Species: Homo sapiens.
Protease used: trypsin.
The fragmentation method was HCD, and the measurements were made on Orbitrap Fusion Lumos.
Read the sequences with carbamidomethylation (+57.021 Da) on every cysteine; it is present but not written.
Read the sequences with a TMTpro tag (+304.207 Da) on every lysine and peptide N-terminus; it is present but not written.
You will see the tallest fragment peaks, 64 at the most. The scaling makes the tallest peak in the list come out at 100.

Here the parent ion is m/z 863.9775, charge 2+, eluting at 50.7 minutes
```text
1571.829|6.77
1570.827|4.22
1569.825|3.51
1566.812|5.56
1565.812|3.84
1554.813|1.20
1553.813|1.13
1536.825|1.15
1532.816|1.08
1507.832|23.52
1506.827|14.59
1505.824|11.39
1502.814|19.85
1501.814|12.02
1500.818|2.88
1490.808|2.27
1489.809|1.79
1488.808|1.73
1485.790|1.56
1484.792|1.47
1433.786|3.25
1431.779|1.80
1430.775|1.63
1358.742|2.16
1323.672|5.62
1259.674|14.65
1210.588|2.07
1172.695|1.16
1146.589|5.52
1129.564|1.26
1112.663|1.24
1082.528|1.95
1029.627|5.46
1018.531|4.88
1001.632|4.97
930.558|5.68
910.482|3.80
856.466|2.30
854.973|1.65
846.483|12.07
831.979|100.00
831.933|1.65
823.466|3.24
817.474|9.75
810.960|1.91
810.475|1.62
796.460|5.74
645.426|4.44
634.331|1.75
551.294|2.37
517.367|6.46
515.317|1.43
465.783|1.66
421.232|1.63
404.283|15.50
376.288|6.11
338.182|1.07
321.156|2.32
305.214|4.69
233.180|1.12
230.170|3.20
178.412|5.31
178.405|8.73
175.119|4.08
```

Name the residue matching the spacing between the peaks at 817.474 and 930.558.
With a residue mass of 113.084, leucine or isoleucine (L/I) matches the gap of 113.084.

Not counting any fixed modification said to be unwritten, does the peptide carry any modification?
Yes. On the peptide: oxidation on M8.

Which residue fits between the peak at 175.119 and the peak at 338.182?
Gap of 163.063 observed, consistent with residue mass 163.063 for tyrosine (Y).

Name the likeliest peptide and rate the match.
VLQGDLVM[Oxidation]NVYR (prob. 99%)

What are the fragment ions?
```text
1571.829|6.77 ?
1570.827|4.22 ?
1569.825|3.51 ?
1566.812|5.56 ?
1565.812|3.84 ?
1554.813|1.20 ?
1553.813|1.13 ?
1536.825|1.15 ?
1532.816|1.08 ?
1507.832|23.52 ?
1506.827|14.59 ?
1505.824|11.39 ?
1502.814|19.85 ?
1501.814|12.02 ?
1500.818|2.88 ?
1490.808|2.27 ?
1489.809|1.79 ?
1488.808|1.73 ?
1485.790|1.56 ?
1484.792|1.47 ?
1433.786|3.25 ?
1431.779|1.80 ?
1430.775|1.63 ?
1358.742|2.16 ?
1323.672|5.62 y11
1259.674|14.65 y11-CH4SO
1210.588|2.07 y10
1172.695|1.16 ?
1146.589|5.52 y10-CH4SO
1129.564|1.26 ?
1112.663|1.24 b8-CH4SO
1082.528|1.95 y9
1029.627|5.46 b7
1018.531|4.88 y9-CH4SO
1001.632|4.97 a7
930.558|5.68 b6
910.482|3.80 y7
856.466|2.30 ?
854.973|1.65 precursor-H2O++
846.483|12.07 y7-CH4SO
831.979|100.00 precursor-CH4SO++
831.933|1.65 ?
823.466|3.24 ?
817.474|9.75 b5
810.960|1.91 ?
810.475|1.62 ?
796.460|5.74 ?
645.426|4.44 b3
634.331|1.75 y5-CH4SO
551.294|2.37 y4
517.367|6.46 b2
515.317|1.43 ?
465.783|1.66 ?
421.232|1.63 ?
404.283|15.50 b1
376.288|6.11 a1
338.182|1.07 y2
321.156|2.32 y2-NH3
305.214|4.69 intact tag
233.180|1.12 ?
230.170|3.20 ?
178.412|5.31 ?
178.405|8.73 ?
175.119|4.08 y1
```

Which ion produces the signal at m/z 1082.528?
m/z 1082.528 is identified as y9, representing the last 9 residues (GDLVMNVYR), charge 1+.